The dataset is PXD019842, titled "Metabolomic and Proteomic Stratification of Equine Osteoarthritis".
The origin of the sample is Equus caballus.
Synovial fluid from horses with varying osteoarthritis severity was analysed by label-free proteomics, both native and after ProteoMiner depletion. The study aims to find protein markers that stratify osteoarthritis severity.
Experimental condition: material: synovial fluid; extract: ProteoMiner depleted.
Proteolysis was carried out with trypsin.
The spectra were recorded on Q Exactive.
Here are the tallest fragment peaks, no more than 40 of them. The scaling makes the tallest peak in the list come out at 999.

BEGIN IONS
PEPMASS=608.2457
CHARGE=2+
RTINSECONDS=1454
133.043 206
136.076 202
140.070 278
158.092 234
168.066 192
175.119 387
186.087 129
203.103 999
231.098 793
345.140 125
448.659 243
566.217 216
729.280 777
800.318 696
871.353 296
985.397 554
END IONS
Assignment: TENAAYC(+57.02)AC(+57.02)R
ID confidence: probable
Modifications: carbamidomethylation on C7 and carbamidomethylation on C9
Molecular formula: C47H74N16O18S2
Calculated mass: 1214.4808 Da
Precursor mass error: -3.3 ppm
Intensity explained: 89%
Backbone bonds with an ion: 6 of 9
Neutral mass: 1214.477 Da
Peaks accounted for:
Imm-C(cam): 133.043
Imm-Y: 136.076
y1-17: 158.092
y1: 175.119
internal NA: 186.087
a2: 203.103
b2: 231.098
b3: 345.140
y4: 566.217
y5: 729.280
y6: 800.318
y7: 871.353
y8: 985.397